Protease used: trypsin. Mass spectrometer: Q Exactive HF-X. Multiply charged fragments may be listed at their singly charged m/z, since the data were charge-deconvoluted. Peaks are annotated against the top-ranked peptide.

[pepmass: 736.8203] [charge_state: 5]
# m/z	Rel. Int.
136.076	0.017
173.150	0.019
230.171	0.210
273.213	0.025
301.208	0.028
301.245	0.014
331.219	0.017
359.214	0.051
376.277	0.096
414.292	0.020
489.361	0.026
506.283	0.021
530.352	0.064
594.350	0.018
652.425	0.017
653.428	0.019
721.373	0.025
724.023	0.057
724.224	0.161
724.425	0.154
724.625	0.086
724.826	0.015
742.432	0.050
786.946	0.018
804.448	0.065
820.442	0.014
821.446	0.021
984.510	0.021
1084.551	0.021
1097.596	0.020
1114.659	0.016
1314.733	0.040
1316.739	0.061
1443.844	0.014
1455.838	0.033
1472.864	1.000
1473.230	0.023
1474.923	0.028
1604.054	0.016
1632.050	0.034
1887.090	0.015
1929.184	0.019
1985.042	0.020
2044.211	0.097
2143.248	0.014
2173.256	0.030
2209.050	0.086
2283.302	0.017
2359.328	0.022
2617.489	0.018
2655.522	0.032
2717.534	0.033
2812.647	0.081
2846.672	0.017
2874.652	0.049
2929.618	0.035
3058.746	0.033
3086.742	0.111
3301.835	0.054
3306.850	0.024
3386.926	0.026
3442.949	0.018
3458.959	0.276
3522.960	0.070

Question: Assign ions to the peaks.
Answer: 376.277 (y1 +K(tmt)), 594.350 (y3 +AM(ox)), 301.208 (b1 +(tmt)-A), 414.292 (b2 +L), 804.448 (b5 +FQD), 1632.050 (b8 +IK(tmt)K(tmt)), 1929.184 (b11 +PAE), 2044.211 (b12 +D), 2173.256 (b13 +E), 2359.328 (b14 +W), 2874.652 (b17 +GK(tmt)T), 3086.742 (b19 +PD), 506.283 (y2-NH3), 530.352 (y3-CH4SO), 742.432 (y5-CH4SO), 1443.844 (y9-CH4SO), 1985.042 (y14-CH4SO), 2812.647 (y17-CH4SO), 273.213 (a1), 1604.054 (a8), 2846.672 (a17), 3058.746 (a19), 724.023 (parent-CH4SO(5+)), 230.171 (tag ion), 724.224 (parent-CH4SO(5+) 13C), 724.425 (parent-CH4SO(5+) 13C2), 724.625 (parent-CH4SO(5+) 13C3)

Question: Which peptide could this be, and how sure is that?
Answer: (tmt)-ALFQDIK(tmt)K(tmt)PAEDEWGK(tmt)TPDAM(ox)K(tmt)
Confidence in the match: very strong, 99%